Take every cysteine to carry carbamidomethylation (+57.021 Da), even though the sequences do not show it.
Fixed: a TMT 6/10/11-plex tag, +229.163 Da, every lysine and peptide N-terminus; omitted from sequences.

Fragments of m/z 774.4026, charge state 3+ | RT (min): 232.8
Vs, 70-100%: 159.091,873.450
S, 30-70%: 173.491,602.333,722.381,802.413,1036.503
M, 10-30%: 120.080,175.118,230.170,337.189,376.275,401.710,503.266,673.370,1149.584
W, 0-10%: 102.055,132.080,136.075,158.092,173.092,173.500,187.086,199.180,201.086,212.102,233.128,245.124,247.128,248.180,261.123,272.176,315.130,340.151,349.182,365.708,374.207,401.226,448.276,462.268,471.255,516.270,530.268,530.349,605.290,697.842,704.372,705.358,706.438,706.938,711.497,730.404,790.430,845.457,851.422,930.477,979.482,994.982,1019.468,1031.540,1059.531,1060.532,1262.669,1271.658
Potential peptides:
1. DASVAEAWLLGQEPYLSSR, probability 0.99
Modified residues: only the fixed ones | Elemental formula: C101[13C]4H162N25[15N]O33 | Monoisotopic mass: 2320.1902 Da | Error: -1.8 ppm | Bonds covered: 14 of 18 | Order not shown by the fragments: D1-S3, P14-Y15
Fragment matches:
102.055 imm E
136.075 imm Y
158.092 y1-17
159.091 imm W
173.092 internal AE-28
175.118 y1
201.086 internal AE
230.170 cleaved tag
233.128 internal PY-28
245.124 y2-17
261.123 internal PY
315.130 internal GQE
349.182 y3
374.207 internal PYL
462.268 y4
503.266 b3
602.333 b4
673.370 b5
704.372 y6-18
705.358 y6-17
722.381 y6
802.413 b6
845.457 a7
851.422 y7
873.450 b7
979.482 y8
1019.468 y9-17
1031.540 a8
1036.503 y9
1059.531 b8
1060.532 b8 isotope
1149.584 y10
1262.669 y11

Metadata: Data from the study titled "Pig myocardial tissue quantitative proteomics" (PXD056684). Species: Sus scrofa domesticus. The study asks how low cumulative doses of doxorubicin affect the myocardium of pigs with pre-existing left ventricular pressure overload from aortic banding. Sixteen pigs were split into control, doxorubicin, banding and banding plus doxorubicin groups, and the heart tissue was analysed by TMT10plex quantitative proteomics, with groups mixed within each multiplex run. Conditions of this sample: strain: Large White; material: myocardial tissue. Cleaved with trypsin. The fragmentation method was HCD, and the measurements were made on Orbitrap Fusion.